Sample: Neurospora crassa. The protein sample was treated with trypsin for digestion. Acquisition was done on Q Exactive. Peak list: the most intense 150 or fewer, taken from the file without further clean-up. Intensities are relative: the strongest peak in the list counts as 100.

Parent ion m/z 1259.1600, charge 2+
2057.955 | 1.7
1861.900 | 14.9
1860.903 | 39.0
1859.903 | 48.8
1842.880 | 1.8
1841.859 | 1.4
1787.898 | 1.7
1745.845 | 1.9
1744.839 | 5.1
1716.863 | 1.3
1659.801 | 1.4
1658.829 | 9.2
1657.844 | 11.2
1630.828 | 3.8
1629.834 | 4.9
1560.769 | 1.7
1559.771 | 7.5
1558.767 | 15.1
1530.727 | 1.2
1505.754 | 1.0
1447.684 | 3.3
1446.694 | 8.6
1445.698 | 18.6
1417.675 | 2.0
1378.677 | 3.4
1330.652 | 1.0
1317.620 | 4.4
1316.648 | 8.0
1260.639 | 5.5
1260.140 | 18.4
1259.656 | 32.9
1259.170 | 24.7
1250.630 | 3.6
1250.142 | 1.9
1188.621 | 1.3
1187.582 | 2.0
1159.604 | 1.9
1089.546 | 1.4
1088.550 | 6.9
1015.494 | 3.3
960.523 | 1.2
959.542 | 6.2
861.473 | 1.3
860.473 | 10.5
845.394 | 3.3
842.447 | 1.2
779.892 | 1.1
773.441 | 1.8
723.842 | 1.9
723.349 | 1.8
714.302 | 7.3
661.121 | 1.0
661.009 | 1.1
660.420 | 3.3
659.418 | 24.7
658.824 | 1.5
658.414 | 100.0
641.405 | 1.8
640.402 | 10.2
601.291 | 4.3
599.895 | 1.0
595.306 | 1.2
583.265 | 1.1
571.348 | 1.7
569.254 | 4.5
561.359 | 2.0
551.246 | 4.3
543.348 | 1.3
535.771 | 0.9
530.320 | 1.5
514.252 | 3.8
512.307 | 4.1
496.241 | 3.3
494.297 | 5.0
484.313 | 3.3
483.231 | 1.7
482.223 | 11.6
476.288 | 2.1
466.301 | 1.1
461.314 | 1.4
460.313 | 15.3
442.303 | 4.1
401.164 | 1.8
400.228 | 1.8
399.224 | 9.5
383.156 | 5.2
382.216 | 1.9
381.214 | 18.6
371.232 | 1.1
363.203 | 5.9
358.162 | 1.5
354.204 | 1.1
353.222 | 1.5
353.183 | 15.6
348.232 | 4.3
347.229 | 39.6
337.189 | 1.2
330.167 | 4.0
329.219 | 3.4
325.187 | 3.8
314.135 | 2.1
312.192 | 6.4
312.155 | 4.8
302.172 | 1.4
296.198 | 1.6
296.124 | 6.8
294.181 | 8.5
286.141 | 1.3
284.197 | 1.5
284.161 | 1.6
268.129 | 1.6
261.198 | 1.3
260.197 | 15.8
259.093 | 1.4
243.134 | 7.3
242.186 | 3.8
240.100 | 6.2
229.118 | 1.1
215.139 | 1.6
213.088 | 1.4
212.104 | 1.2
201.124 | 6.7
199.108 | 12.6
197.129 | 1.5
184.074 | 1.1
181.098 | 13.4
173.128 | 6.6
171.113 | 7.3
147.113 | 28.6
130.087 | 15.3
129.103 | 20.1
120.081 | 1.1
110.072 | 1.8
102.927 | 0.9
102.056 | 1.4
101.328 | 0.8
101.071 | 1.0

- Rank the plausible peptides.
  (pyro)-QQLESYISRVEEIVSDPTLSLK (prob. 0.99)

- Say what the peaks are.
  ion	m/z
imm. Q	101.071
imm. E	102.056
y1-H2O	129.103
y1-NH3	130.087
y1	147.113
int(PT-CO)	171.113
int(IS-CO)	173.128
int(PT-H2O)	181.098
int(TL-H2O)	197.129
int(PT)	199.108
int(IS)	201.124
a2	212.104
int(DP)	213.088
int(TL)	215.139
int(VE)	229.118
b2	240.100
y2-H2O	242.186
int(LE)	243.134
int(EE)	259.093
y2	260.197
y2 13C	261.198
int(TLS-H2O)	284.161
int(PTL-H2O)	294.181
int(DPT-H2O)	296.124
int(TLS)	302.172
int(LES-H2O)	312.155
int(PTL)	312.192
int(DPT)	314.135
a3	325.187
y3-H2O	329.219
int(LES)	330.167
y3	347.229
y3 13C	348.232
b3	353.183
int(VEE)	358.162
int(PTLS)	399.224
int(PTLS) 13C	400.228
int(SDPT)	401.164
y4-H2O	442.303
y4	460.313
y4 13C	461.314
b4	482.223
b4 13C	483.231
int(PTLSL)	512.307
y5-H2O	543.348
b5-H2O	551.246
y5	561.359
b5	569.254
y6-H2O	640.402
y6-H2O 13C	641.405
y6	658.414
b11++	658.824
y6 13C	659.418
y6 13C2	660.420
b12++	723.349
y7	773.441
b13++	779.892
y8	860.473
y8 13C	861.473
y9	959.542
prec-H2O++	1250.142
b11	1316.648
b12	1445.698
b12 13C	1446.694
b13	1558.767
b13 13C	1559.771
b13 13C2	1560.769
b14	1657.844
b16-NH3	1842.880
b16	1859.903
b16 13C	1860.903
b16 13C2	1861.900

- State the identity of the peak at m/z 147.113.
  At m/z 147.113: y1, corresponding to the last residue (K), charge 1+.

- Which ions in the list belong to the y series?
  y1, y2, y3, y4, y5, y6, y7, y8 and y9.